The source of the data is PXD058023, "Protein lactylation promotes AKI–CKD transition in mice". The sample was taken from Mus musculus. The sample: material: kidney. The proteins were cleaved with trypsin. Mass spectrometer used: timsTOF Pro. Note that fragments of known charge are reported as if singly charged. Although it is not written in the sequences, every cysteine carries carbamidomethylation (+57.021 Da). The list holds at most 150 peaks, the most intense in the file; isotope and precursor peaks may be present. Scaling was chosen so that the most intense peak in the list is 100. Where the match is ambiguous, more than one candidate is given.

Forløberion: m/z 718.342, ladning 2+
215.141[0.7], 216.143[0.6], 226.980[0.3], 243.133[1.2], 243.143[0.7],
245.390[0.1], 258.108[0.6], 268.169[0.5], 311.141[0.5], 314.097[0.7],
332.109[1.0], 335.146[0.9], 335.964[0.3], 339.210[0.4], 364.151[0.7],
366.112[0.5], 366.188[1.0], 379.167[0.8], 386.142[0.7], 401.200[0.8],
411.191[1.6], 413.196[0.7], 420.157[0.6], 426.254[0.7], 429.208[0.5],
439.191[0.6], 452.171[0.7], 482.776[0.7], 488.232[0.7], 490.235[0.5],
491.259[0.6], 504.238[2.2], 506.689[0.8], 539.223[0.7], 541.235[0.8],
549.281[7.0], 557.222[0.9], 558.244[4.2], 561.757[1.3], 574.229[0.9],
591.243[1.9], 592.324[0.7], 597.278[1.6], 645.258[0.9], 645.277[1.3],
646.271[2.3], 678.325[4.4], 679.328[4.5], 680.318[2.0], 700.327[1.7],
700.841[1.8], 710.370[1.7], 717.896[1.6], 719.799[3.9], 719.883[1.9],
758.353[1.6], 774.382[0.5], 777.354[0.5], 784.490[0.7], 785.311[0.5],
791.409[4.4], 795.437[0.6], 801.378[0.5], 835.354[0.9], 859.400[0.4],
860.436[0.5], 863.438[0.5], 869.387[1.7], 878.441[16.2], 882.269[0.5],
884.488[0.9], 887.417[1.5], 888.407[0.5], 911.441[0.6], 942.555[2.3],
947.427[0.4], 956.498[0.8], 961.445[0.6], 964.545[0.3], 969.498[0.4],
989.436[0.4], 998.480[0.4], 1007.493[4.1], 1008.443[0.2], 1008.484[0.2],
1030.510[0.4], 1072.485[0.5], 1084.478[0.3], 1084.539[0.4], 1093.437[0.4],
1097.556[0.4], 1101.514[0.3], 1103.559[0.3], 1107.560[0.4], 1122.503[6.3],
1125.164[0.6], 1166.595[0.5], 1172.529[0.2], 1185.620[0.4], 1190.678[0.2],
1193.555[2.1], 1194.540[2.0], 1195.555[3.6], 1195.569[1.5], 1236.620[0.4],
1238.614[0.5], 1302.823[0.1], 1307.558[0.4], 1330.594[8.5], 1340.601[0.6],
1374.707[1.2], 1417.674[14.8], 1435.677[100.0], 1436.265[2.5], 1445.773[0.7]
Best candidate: ELADESLEK[hydroxyisobutyryl]CR
ID confidence: 85%
Not ruled out: another sequence or form [15%]
Elemental formula: C58H98N16O24S | Monoisotopic mass: 1434.6661 Da | Bonds covered: 8 of 10 | Precursor neutral mass: 1434.669 Da | Stretches of unproven order: E1-L2, C10-R11
Assigned peaks:
a(2) 215.141
b(2) 243.133
internal-DES-H2O 314.097
internal-DES 332.109
y(2) 335.146
b(4)-H2O 411.191
y(7)^2 504.238
y(3) 549.281
b(5) 558.244
y(8)^2 561.757
y(9)^2 597.278
b(6) 645.277
y(4) 678.325
b(7) 758.353
y(5)-NH3 774.382
y(5) 791.409
a(8) 859.400
y(6)-H2O 860.436
b(8)-H2O 869.387
y(6) 878.441
b(8) 887.417
y(7) 1007.493
b(9) 1101.514
y(8) 1122.503
y(9) 1193.555
p 1435.677